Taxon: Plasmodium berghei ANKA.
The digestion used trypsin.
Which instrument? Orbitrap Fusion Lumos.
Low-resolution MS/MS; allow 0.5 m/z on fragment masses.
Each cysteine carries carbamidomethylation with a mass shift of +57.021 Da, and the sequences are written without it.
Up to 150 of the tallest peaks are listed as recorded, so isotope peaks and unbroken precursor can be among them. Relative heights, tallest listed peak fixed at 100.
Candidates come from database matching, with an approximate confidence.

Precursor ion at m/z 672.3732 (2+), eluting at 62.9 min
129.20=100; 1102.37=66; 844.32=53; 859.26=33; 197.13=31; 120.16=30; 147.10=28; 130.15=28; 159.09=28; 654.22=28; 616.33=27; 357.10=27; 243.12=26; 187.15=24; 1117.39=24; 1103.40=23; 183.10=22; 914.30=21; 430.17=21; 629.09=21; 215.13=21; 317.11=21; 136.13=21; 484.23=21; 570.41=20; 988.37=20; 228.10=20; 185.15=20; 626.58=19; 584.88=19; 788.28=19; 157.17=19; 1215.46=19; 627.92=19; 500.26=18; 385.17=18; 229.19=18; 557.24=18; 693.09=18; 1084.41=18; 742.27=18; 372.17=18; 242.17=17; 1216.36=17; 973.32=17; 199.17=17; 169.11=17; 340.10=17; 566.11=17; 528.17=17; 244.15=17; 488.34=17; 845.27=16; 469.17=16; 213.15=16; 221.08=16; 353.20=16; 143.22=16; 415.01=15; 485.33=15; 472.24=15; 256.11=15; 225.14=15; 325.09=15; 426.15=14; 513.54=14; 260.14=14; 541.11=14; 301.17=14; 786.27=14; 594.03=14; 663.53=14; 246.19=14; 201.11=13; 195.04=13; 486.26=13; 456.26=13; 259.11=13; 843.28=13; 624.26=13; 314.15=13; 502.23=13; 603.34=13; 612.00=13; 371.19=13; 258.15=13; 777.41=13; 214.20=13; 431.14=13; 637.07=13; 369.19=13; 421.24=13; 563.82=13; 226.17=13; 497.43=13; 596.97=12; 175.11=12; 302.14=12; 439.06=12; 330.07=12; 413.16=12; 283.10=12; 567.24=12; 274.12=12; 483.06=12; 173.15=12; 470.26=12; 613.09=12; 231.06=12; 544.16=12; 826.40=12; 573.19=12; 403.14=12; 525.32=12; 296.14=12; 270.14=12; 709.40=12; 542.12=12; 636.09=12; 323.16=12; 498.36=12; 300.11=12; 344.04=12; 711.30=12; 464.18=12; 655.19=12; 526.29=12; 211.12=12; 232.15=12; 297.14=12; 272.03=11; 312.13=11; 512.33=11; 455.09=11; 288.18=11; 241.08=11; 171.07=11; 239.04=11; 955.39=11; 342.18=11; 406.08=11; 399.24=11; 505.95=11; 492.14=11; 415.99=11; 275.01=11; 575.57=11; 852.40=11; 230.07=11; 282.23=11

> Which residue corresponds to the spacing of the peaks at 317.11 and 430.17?
They sit 113.06 apart, and that matches leucine or isoleucine (L/I) (residue mass 113.08).

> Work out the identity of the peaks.
147.10: y_1
260.14: y_2
317.11: y_3
430.17: y_4
616.33: y_5
844.32: y_7
973.32: y_8
1102.37: y_9
1215.46: y_10
371.19: b_3
914.30: b_7
1084.41: b_9
413.16: y_4-17
225.14: b_2-17
483.06: b_4-17
845.27: y_7 M+1
1103.40: y_9 M+1
1216.36: y_10 M+1

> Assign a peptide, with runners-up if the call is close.
KIEEPMWLGLK
Confidence in the match: 99%
Other candidates: -

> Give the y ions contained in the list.
y1, y2, y3, y4, y5, y7, y8, y9 and y10.

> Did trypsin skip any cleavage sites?
1 altogether: after K1.

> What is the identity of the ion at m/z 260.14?
Ion: y_2. m/z: 260.14. Corresponds to the last 2 residues (LK), charge 1+.

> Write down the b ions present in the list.
b3, b7 and b9.